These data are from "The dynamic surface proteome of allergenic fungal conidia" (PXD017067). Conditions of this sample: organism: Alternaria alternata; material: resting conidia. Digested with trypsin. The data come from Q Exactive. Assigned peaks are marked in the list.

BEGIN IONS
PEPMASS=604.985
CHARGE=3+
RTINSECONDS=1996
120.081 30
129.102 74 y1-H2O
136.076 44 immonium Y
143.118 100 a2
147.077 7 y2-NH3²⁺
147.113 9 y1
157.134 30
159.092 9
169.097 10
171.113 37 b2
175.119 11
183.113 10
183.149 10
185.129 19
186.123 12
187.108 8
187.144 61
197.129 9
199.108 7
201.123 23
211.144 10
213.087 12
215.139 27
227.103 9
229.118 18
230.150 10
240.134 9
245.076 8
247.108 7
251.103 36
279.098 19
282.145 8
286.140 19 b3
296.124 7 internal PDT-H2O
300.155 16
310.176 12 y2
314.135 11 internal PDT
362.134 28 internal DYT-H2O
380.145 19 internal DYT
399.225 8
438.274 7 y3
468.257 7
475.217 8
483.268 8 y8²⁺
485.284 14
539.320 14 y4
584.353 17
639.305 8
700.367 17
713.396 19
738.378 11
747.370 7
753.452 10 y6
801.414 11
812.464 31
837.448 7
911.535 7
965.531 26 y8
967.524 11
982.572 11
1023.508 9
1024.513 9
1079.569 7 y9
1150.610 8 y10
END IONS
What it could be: {"AVDYTLANPDTITKYK": "99%"}
Mods: none
Molecular formula: C82H129N19O27
Theoretical neutral mass: 1811.9305 Da
Bond coverage: 10 of 15
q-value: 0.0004
Neutral mass: 1811.933 Da
Peptide ends: one end was not made by the enzyme
Order taken from the database: A1-V2, Y4-L6, P9-D10, T11-I12